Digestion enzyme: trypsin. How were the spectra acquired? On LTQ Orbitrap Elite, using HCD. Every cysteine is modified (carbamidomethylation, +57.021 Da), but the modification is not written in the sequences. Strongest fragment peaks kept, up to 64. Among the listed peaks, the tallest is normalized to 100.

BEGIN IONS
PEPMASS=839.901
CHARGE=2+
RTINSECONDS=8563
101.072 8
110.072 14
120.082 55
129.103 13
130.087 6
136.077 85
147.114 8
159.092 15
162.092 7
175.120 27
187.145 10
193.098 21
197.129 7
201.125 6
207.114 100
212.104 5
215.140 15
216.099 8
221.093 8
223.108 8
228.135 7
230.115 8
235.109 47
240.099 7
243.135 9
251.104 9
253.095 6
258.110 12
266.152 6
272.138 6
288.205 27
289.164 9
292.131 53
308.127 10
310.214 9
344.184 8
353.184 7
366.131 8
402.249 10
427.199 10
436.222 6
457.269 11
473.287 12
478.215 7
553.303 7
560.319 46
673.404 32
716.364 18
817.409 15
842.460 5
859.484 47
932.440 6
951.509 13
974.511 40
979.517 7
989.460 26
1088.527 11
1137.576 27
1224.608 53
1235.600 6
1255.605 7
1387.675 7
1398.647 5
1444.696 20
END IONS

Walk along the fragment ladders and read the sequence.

For the precursor at m/z 839.901 in charge state 2+, the neutral mass is 1677.787 Da.

With water plus a proton (19.018) as the starting point, the y ladder from the C-terminus reads:
y1 175.120: +156.102 = R
y2 289.164: +114.044 = N
y3 402.249: +113.085 = L/I
y4 473.287: +71.038 = A
y5 560.319: +87.032 = S
y6 673.404: +113.085 = L/I
y7 859.484: +186.080 = W
y8 974.511: +115.027 = D
y9 1137.576: +163.065 = Y
y10 1224.608: +87.032 = S
y11 1387.675: +163.067 = Y
y12 1444.696: +57.021 = G
Going from the last y ion to the whole peptide (MH+): 234.10 = possibly A + Y, or F + S, or H + P (order not shown)

Start at 1.007 (a proton) and follow the b series from the N-terminus:
b2 235.109: +234.102 = possibly A + Y, or F + S, or H + P (order not shown)
b3 292.131: +57.022 = G

So far the sequence reads [gap 234.102]GYSYDWLSALNR, with masses in place of the unread parts. I and L are not distinguished.

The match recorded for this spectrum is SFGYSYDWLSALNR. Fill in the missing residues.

- SF: calculated 234.100, observed 234.102
Calculated mass 1677.779 Da; observed 1677.787 Da.

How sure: 99%
Ion assignments: 175.120 is y1 | 289.164 is y2 | 402.249 is y3 | 473.287 is y4 | 560.319 is y5 | 673.404 is y6 | 859.484 is y7 | 974.511 is y8 | 1137.576 is y9 | 1224.608 is y10 | 1387.675 is y11 | 1444.696 is y12 | 235.109 is b2 | 292.131 is b3 | 272.138 is y2-NH3 | 842.460 is y7-NH3 | 207.114 is a2 | 193.098 is internal GY-CO | 201.125 is internal LS | 221.093 is internal GY | 223.108 is internal YS-CO | 228.135 is internal LN | 251.104 is internal YS | 308.127 is internal GYS | 366.131 is internal SYD | 120.082 is F immonium | 136.077 is Y immonium | 159.092 is W immonium